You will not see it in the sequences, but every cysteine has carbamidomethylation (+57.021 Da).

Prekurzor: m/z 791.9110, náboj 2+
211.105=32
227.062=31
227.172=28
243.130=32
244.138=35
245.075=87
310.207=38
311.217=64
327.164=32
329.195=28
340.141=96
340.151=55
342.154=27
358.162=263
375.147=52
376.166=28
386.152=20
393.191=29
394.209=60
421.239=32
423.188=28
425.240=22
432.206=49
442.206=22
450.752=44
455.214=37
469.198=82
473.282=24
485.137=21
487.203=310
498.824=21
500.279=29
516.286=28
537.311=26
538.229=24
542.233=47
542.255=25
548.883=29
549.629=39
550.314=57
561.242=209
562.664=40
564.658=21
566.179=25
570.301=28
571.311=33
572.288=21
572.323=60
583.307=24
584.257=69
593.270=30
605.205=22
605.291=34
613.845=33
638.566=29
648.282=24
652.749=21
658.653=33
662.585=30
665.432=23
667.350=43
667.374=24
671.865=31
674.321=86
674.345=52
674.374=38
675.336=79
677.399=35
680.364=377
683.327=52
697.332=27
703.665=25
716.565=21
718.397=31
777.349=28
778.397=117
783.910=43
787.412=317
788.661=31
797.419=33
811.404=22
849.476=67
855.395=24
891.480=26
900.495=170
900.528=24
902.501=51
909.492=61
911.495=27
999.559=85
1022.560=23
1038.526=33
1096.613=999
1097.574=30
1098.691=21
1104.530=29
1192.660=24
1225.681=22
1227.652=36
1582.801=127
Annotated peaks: 227.062 b2-H2O; 245.075 b2; 340.151 b3-H2O; 358.162 b3; 394.209 y6++; 432.206 y3; 450.752 y7++; 455.214 internal-DLEP; 469.198 b4-H2O; 487.203 b4; 500.279 y8++; 561.242 y4; 584.257 b5; 674.321 y5; 683.327 b6; 718.397 y12-H2O++; 778.397 b7-H2O; 787.412 y6; 891.480 b8-H2O; 900.495 y7; 909.492 b8; 999.559 y8; 1022.560 b9; 1096.613 y9; 1225.681 y10; 1582.801 precursor
Assignment: EDLEPVLLIECPR
Confidence: secure, 99%
Other contenders: none
Mods: only the fixed ones
Formula: C69H115N17O23S
Calculated monoisotopic mass: 1581.8072 Da
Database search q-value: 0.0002
Taxon: Caulobacter vibrioides
Precursor neutral mass: 1581.807 Da
Termini: one end was not made by the enzyme
Order not shown by the fragments: E1-D2, C11-R13

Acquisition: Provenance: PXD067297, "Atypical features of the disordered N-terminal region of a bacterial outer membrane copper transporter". Sample from Caulobacter vibrioides NA1000. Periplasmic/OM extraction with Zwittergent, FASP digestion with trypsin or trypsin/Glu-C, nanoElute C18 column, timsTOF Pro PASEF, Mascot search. Sample conditions: strain: NA1000; medium: PYE. The digesting enzyme was trypsin. Source instrument: timsTOF Pro.